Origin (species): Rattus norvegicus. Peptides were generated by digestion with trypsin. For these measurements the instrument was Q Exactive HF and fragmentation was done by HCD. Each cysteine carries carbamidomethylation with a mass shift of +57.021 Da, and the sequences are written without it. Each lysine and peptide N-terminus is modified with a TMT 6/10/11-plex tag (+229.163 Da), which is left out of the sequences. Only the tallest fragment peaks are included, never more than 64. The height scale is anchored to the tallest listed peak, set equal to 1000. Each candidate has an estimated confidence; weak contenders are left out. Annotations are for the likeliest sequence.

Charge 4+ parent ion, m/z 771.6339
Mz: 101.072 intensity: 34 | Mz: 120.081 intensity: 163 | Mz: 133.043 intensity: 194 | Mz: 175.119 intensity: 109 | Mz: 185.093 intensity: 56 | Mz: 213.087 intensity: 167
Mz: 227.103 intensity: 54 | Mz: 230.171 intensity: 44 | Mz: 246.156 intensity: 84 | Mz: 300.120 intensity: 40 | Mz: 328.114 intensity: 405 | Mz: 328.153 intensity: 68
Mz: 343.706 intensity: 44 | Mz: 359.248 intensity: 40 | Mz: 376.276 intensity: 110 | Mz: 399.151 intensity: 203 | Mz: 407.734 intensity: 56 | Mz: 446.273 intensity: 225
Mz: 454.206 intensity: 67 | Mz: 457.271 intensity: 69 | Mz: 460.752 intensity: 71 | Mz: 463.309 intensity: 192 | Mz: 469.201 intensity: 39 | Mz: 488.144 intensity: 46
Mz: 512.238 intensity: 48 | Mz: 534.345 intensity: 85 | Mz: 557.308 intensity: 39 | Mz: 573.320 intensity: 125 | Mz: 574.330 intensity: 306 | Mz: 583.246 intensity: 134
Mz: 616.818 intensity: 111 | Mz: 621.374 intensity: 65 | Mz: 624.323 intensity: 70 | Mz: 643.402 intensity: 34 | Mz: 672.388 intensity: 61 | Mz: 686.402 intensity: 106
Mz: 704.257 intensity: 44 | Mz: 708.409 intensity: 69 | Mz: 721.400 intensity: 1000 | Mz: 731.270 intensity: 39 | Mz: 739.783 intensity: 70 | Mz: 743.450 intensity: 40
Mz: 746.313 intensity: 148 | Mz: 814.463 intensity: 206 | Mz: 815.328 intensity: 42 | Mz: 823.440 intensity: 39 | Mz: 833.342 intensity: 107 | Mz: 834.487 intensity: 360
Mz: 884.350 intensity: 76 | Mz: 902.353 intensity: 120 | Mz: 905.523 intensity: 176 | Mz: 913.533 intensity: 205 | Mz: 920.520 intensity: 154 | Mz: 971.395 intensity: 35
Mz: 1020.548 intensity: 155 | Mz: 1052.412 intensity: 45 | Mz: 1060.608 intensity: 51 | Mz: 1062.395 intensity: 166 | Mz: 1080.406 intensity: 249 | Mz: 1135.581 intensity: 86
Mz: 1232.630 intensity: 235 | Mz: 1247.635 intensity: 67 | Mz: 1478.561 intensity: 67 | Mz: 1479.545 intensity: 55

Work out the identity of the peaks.
376.276 (y1), 463.309 (y2), 534.345 (y3), 621.374 (y4), 708.409 (y5), 823.440 (y6), 460.752 (y7^2), 1247.635 (y10), 624.323 (y10^2), 573.320 (b3), 686.402 (b4), 814.463 (b5), 913.533 (b6), 1060.608 (b7), 359.248 (y1-NH3), 300.120 (internal PDS), 328.153 (internal PET), 101.072 (imm Q), 120.081 (imm F), 230.171 (intact tag)

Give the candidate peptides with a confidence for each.
1. QSQIQVFEDGADTTSPETPDSSASK - secure

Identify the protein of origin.
Dynactin subunit 1 (Dctn1, P28023), residues 91 to 115 (shared; other genes: 1).